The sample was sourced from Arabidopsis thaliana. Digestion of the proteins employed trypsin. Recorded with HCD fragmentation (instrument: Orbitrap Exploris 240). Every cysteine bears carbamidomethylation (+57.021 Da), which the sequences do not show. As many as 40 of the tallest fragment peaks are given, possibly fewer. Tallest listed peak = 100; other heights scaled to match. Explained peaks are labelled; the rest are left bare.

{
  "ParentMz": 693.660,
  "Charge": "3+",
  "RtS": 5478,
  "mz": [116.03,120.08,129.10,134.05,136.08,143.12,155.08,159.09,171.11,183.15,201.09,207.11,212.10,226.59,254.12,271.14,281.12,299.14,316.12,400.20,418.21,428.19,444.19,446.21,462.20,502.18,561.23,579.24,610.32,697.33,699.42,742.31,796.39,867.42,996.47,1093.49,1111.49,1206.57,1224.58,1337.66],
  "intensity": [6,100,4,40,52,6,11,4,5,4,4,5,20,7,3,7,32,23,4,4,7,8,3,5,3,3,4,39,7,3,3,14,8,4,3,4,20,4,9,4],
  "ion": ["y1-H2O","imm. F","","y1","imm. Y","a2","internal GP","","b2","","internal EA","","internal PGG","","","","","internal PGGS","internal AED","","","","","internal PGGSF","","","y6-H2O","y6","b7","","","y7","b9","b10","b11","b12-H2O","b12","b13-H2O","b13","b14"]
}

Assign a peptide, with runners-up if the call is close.
VAGDGPLGEAEDLLYPGGSFD (confidence 99%)

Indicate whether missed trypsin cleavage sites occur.
The peptide contains none.

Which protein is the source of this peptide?
Chlorophyll a-b binding protein, chloroplastic (LHB1B1, Q39142), residues 176 to 196; the same sequence is also encoded elsewhere (other genes: 2).

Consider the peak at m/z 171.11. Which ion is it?
Identity of m/z 171.11: b2 - the first 2 residues (VA), charge 1+.